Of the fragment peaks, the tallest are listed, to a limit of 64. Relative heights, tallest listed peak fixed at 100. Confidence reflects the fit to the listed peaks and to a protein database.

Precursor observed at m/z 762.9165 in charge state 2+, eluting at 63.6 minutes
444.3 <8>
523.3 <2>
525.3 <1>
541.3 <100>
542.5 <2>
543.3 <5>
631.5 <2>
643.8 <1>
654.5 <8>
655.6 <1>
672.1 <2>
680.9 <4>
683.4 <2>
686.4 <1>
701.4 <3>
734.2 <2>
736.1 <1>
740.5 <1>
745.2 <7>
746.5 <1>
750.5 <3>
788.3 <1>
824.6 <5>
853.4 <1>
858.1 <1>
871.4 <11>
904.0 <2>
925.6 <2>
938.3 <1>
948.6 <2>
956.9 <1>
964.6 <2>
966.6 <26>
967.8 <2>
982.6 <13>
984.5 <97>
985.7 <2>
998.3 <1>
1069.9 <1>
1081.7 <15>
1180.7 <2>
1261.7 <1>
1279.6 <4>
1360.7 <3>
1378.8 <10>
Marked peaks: y5 at 541.3; b6 at 543.3; y6 at 654.5; y6 M+1 at 655.6; b8 at 701.4; y7-NH3 at 750.5; y8 at 824.6; b10 at 871.4; b11-H2O at 966.6; y10 at 982.6; b11 at 984.5; b11 M+1 at 985.7; y11 at 1081.7; y12 at 1180.7; b15-H2O at 1360.7; b15 at 1378.8
Shortlist:
  DASAVVGTGLLPPTVQ: 99%
Modifications: none
Chemical formula: C67H113N17O23
Calculated monoisotopic mass: 1523.8195 Da
Mass error: -0.7 ppm
Matched intensity: 84%
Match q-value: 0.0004

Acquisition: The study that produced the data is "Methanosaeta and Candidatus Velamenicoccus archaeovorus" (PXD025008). The sample: run type: fraction series; organism: Methanosaeta and Candidatus Velamenicoccus archaeovorus (enrichment culture); material: cells; medium: methanogenic medium with limonene as carbon source; fraction: gel slice 01. Digestion of the proteins employed trypsin. Tandem mass spectra were obtained on LTQ Orbitrap Velos by means of CID fragmentation. Expect fragment mass errors of up to 0.5 m/z.